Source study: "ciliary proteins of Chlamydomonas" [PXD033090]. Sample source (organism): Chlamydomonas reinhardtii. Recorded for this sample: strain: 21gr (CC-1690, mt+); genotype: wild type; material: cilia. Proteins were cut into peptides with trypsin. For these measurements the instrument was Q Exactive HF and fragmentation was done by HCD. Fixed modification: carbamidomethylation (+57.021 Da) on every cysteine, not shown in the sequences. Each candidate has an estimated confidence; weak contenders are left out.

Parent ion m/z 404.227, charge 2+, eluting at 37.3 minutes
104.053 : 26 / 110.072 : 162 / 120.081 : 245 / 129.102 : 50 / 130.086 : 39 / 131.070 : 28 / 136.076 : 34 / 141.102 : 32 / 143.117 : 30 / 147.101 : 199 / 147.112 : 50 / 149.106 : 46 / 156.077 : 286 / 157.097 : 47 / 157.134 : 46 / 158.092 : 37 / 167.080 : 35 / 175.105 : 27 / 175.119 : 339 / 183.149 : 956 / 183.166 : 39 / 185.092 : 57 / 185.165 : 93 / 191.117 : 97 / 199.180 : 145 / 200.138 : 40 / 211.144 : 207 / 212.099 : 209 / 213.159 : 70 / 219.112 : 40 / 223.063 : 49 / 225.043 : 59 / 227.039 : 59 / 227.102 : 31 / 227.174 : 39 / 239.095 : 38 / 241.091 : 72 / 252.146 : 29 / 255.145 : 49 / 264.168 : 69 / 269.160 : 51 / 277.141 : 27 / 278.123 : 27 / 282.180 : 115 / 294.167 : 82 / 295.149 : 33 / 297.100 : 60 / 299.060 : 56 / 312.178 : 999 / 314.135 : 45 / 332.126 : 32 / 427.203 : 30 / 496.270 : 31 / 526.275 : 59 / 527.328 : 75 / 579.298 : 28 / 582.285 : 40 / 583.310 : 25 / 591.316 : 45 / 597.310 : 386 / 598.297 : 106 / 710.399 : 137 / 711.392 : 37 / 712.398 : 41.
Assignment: PIAVDHR
Match probability: 99%
Modifications: none
Formula: C35H58N12O10
Explained intensity: 54%
Bond coverage: 6 of 6
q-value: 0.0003
Observed mass: 806.439 Da
Specificity: one end was not made by the enzyme
Peak labels:
104.053 : 26 <n/a> / 110.072 : 162 <imm H> / 120.081 : 245 <n/a> / 129.102 : 50 <n/a> / 130.086 : 39 <n/a> / 131.070 : 28 <n/a> / 136.076 : 34 <n/a> / 141.102 : 32 <n/a> / 143.117 : 30 <n/a> / 147.101 : 199 <n/a> / 147.112 : 50 <n/a> / 149.106 : 46 <n/a> / 156.077 : 286 <n/a> / 157.097 : 47 <n/a> / 157.134 : 46 <n/a> / 158.092 : 37 <y1-NH3+> / 167.080 : 35 <n/a> / 175.105 : 27 <n/a> / 175.119 : 339 <y1+> / 183.149 : 956 <a2+> / 183.166 : 39 <n/a> / 185.092 : 57 <n/a> / 185.165 : 93 <n/a> / 191.117 : 97 <n/a> / 199.180 : 145 <n/a> / 200.138 : 40 <n/a> / 211.144 : 207 <b2+> / 212.099 : 209 <n/a> / 213.159 : 70 <n/a> / 219.112 : 40 <n/a> / 223.063 : 49 <n/a> / 225.043 : 59 <n/a> / 227.039 : 59 <n/a> / 227.102 : 31 <n/a> / 227.174 : 39 <n/a> / 239.095 : 38 <n/a> / 241.091 : 72 <n/a> / 252.146 : 29 <n/a> / 255.145 : 49 <n/a> / 264.168 : 69 <b3-H2O+> / 269.160 : 51 <n/a> / 277.141 : 27 <n/a> / 278.123 : 27 <n/a> / 282.180 : 115 <b3+> / 294.167 : 82 <y2-H2O+> / 295.149 : 33 <y2-NH3+> / 297.100 : 60 <n/a> / 299.060 : 56 <n/a> / 312.178 : 999 <y2+> / 314.135 : 45 <n/a> / 332.126 : 32 <n/a> / 427.203 : 30 <y3+> / 496.270 : 31 <b5+> / 526.275 : 59 <y4+> / 527.328 : 75 <n/a> / 579.298 : 28 <y5-H2O+> / 582.285 : 40 <n/a> / 583.310 : 25 <n/a> / 591.316 : 45 <n/a> / 597.310 : 386 <y5+> / 598.297 : 106 <n/a> / 710.399 : 137 <y6+> / 711.392 : 37 <n/a> / 712.398 : 41 <n/a>.